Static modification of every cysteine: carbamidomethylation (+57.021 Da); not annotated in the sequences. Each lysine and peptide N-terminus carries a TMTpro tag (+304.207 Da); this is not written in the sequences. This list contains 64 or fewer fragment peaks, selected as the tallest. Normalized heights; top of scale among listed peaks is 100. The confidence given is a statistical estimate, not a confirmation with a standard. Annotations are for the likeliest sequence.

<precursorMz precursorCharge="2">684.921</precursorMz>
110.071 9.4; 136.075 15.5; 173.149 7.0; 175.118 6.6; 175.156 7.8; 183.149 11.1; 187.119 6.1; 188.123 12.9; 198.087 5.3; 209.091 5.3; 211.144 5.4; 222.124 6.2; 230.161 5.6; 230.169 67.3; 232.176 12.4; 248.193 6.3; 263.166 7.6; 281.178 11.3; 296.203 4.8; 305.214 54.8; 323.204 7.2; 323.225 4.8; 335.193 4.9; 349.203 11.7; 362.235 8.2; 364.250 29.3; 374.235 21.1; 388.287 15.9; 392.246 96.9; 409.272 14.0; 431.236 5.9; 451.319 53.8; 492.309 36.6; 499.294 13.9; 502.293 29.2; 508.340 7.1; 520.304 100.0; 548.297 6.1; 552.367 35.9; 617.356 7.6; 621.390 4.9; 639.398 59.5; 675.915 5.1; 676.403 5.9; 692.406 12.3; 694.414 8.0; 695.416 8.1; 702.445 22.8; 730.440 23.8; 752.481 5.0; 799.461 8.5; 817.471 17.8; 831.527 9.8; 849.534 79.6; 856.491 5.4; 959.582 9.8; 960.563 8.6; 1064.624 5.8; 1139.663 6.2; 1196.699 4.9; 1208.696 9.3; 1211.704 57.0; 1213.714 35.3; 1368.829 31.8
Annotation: int(PL-CO) = 183.149; int(PL) = 211.144; cleaved tag = 305.214; a1 = 364.250; b1 = 392.246; y1 = 451.319; a2 = 492.309; b2-H2O = 502.293; b2 = 520.304; y2 = 552.367; b3 = 617.356; y3-H2O = 621.390; y3 = 639.398; parent-H2O^2 = 675.915; parent-NH3^2 = 676.403; a4 = 702.445; b4 = 730.440; y4 = 752.481; b5-H2O = 799.461; b5 = 817.471; y5-H2O = 831.527; y5 = 849.534; y6-H2O = 959.582; y6-NH3 = 960.563; parent = 1368.829
Top hit: SQPLSTK (very strong, 99%)
Mods: only the fixed ones | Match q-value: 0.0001 | Source protein: Inactive tyrosine-protein kinase 7 (Ptk7, Q8BKG3) | Protein positions: 891-897 | Protein's organism: Mus musculus | Neutral mass: 1367.827 Da | Stretches of unproven order: none

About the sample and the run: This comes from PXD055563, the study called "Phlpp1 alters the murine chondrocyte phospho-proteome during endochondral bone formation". The sample under study is from Mus musculus. Recorded for this sample: material: chondrocytes; extract: total protein (unenriched); fraction: 10. Cleaved with trypsin. Spectra from Orbitrap Fusion Lumos.